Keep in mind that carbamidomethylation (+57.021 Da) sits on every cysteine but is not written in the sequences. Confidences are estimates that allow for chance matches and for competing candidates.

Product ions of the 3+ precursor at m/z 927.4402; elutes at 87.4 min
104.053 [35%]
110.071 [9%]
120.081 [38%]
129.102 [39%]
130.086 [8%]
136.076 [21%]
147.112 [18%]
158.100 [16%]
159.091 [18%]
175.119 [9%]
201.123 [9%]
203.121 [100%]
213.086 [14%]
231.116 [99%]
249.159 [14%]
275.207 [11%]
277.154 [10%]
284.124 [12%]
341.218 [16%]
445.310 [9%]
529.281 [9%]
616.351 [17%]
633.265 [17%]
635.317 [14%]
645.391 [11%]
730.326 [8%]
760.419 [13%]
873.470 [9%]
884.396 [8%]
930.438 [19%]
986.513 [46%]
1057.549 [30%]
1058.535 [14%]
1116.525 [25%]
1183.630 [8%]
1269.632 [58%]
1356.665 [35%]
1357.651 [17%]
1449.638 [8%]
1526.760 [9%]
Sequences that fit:
  MVMPSWFDLM(ox)GLSPDAPEDEAGIKK	favoured
  MVM(ox)PSWFDLMGLSPDAPEDEAGIKK	outside chance
The fragments leave the site open.
Taxon: Homo sapiens
Peak annotations (best match): 203.121 [a2] | 231.116 [b2] | 1269.632 [y12] | 986.513 [y9] | 129.102 [y1-H2O] | 120.081 [immonium F] | 1356.665 [y13] | 104.053 [immonium M] | 1057.549 [y10] | 159.091 [immonium W] | 147.112 [y1] | 633.265 [PSWFD internal] | 213.086 [PD internal] | 635.317 [y12^2] | 760.419 [y7] | 284.124 [PDA internal] | 645.391 [y6] | 275.207 [y2] | 445.310 [y4] | 1526.760 [y15] | 201.123 [LS internal] | 529.281 [y10^2] | 130.086 [y1-NH3]

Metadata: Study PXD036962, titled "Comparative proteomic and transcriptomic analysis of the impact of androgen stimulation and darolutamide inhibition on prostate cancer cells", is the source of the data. Sample from Homo sapiens. Recorded for this sample: strain: VCaP; material: prostate cancer cell line. Digestion of the proteins employed trypsin. Run on Q Exactive Plus, fragmented with HCD.